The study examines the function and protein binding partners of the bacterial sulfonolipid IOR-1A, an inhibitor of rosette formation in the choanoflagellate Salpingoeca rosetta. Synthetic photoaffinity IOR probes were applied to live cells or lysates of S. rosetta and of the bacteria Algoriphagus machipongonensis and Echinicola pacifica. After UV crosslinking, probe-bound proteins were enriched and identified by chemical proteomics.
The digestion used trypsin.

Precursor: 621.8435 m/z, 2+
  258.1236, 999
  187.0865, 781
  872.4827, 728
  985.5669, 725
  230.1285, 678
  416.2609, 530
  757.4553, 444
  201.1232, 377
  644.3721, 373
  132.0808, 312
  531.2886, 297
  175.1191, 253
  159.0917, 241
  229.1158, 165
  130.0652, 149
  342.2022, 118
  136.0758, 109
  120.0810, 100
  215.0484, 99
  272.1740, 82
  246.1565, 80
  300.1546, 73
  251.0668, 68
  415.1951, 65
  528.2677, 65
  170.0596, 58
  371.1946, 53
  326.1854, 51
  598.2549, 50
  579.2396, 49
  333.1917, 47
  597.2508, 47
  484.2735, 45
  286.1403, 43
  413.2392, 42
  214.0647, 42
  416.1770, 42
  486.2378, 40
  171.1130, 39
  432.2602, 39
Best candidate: AWLDLLDAVAR
Assignment confidence: high, 99%
Next best: none found
Molecular formula: C57H91N15O16
Monoisotopic mass: 1241.6768 Da
Mass error: -3.5 ppm
Source protein: Glutathione synthetase (PTSG_00178, F2TVR1)
Protein's organism: Salpingoeca rosetta
Measured neutral mass: 1241.672 Da
Fragment matches: 175.1191 y1, 246.1565 y2, 416.2609 y4, 531.2886 y5, 644.3721 y6, 757.4553 y7, 872.4827 y8, 985.5669 y9, 258.1236 b2, 486.2378 b4, 230.1285 a2, 171.1130 int. AV, 286.1403 int. DAV, 300.1546 int. LDA, 342.2022 int. LDL, 413.2392 int. LLDA, 415.1951 int. WLD, 159.0917 W immonium